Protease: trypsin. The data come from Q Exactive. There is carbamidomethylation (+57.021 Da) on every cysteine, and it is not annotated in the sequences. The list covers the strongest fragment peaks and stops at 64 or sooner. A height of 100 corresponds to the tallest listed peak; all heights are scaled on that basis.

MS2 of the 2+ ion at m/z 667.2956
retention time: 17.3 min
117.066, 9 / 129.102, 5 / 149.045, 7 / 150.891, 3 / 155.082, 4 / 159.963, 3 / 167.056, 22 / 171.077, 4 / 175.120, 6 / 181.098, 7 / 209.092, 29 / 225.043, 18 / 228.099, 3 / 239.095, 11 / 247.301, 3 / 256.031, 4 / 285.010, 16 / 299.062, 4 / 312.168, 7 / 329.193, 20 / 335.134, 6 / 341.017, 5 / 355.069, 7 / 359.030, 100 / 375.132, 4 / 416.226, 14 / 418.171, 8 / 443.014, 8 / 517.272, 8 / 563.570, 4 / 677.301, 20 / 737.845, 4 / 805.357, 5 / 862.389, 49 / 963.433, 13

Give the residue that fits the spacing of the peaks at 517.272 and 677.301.
Measured gap 160.029 versus residue mass 160.031: a match to cysteine (C) with carbamidomethylation.

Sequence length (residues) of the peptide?
It contains 13 residues.

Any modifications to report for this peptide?
No modifications to list.

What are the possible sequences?
EPGSTGQCTSPGR, near certain, 99%

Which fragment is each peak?
mz,ion
175.120,y1
329.193,y3
416.226,y4
517.272,y5
677.301,y6
805.357,y7
862.389,y8
963.433,y9
312.168,y3-NH3
209.092,b2-H2O